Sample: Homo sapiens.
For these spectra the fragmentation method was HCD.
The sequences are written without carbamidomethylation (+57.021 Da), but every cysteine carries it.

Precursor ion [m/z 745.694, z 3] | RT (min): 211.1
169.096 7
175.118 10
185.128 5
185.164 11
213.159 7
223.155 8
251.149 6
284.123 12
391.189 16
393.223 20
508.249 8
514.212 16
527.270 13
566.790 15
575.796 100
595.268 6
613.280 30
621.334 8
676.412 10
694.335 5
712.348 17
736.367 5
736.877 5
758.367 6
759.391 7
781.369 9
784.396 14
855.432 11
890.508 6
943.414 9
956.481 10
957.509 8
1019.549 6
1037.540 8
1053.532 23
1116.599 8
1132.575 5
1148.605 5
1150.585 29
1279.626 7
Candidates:
1. (carb)-VPADTEVVCAPPTAYIDFAR (90%)
PTMs: carbamylation on the N-terminus
Chemical formula: C99H151N25O32S
Cleavages seen: 9 of 19
From protein: Triosephosphate isomerase (TPI1, P60174)
Taxon: Homo sapiens
Peaks accounted for:
ion	m/z
internal-PA	169.096
y1	175.118
internal-PAD	284.123
y3	393.223
y4	508.249
internal-PADTE	514.212
y9++	527.270
y10-H2O++	566.790
y10++	575.796
internal-PADTEV	613.280
y5	621.334
y6	784.396
y7	855.432
y8	956.481
y9	1053.532
y10-H2O	1132.575
y10	1150.585